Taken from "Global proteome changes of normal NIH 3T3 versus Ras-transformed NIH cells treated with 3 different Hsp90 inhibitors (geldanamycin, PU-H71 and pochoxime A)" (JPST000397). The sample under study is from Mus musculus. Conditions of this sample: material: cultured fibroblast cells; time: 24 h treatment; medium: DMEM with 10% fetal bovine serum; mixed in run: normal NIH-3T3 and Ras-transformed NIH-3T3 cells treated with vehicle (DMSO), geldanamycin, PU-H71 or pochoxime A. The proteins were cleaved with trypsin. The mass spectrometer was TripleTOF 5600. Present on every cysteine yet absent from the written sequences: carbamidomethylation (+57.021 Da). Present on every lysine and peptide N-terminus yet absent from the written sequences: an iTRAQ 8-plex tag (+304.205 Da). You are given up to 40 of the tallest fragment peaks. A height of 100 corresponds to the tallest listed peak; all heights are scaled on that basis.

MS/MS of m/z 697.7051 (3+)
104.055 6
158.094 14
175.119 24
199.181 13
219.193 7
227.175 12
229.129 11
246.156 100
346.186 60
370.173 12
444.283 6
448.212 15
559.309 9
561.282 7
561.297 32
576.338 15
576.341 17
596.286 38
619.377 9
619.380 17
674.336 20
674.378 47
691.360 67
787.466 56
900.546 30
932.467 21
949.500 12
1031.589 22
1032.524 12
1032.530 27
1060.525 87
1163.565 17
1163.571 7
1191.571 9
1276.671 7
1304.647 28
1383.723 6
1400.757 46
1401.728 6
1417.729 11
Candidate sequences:
1. RDDPSGQMLLLLSDAR (almost certain)
Formula: C81[13C]7H151N26[15N]O29S | Error: -7.8 ppm | Explained intensity: 88% | Species: Mus musculus | Order taken from the database: R1-D2, P4-G6, S13-D14
Ions assigned: y1 175.119, y2 246.156, y4 448.212, y5 561.297, y6 674.378, y7 787.466, y8 900.546, y9 1031.589, y13 1400.757, b2 576.341, b3 691.360, b3²⁺ 346.186, b6 932.467, b7 1060.525, b8 1191.571, b8²⁺ 596.286, b9 1304.647, b10 1417.729, y1-NH3 158.094, y2-NH3 229.129, y13-NH3 1383.723, b2-NH3 559.309, b3-NH3 674.336, a7 1032.530, a8 1163.571, internal LL-CO 199.181, internal LL 227.175, internal PSGQ 370.173, immonium M 104.055